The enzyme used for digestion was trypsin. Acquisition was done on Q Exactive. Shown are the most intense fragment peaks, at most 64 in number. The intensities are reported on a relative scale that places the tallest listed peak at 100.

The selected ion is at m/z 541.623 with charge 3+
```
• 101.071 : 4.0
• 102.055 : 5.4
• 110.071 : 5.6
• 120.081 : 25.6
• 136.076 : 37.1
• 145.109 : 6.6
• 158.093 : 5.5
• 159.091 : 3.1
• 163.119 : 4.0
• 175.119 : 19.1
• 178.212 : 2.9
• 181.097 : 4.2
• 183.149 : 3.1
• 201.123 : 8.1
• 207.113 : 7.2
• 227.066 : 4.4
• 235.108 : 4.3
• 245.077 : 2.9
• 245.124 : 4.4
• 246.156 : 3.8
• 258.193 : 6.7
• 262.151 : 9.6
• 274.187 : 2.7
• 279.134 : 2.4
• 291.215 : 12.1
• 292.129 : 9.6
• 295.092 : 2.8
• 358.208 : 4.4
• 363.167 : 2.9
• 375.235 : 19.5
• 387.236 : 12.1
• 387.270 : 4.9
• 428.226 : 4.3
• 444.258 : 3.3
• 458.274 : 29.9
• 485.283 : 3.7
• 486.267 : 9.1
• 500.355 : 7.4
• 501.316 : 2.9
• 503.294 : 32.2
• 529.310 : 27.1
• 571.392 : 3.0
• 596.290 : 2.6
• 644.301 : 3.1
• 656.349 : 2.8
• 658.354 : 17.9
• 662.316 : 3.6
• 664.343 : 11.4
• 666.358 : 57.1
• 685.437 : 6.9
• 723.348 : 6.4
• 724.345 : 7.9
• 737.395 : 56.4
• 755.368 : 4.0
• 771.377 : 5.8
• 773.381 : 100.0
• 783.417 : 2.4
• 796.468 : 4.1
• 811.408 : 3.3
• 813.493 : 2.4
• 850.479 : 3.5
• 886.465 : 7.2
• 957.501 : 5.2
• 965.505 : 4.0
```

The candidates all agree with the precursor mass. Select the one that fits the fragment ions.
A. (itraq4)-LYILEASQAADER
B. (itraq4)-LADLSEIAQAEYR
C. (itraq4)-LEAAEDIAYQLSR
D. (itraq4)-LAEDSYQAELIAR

C; (itraq4)-LEAAEDIAYQLSR. Matches among the b and y ions: 2 for A, 3 for B, 16 for C and 4 for D.

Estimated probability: 0.99
Peak assignments: 175.119 is y1, 262.151 is y2, 375.235 is y3, 503.294 is y4, 666.358 is y5, 737.395 is y6, 850.479 is y7, 965.505 is y8, 258.193 is b1, 387.236 is b2, 458.274 is b3, 529.310 is b4, 658.354 is b5, 773.381 is b6, 886.465 is b7, 957.501 is b8, 158.093 is y1-NH3, 245.124 is y2-NH3, 358.208 is y3-NH3, 485.283 is y4-H2O, 486.267 is y4-NH3, 755.368 is b6-H2O, 501.316 is a4, 201.123 is internal LS, 207.113 is internal AY-CO, 227.066 is internal ED-H2O, 235.108 is internal AY, 245.077 is internal ED, 292.129 is internal YQ, 363.167 is internal AYQ, 101.071 is immonium Q, 102.055 is immonium E, 136.076 is immonium Y, 145.109 is cleaved tag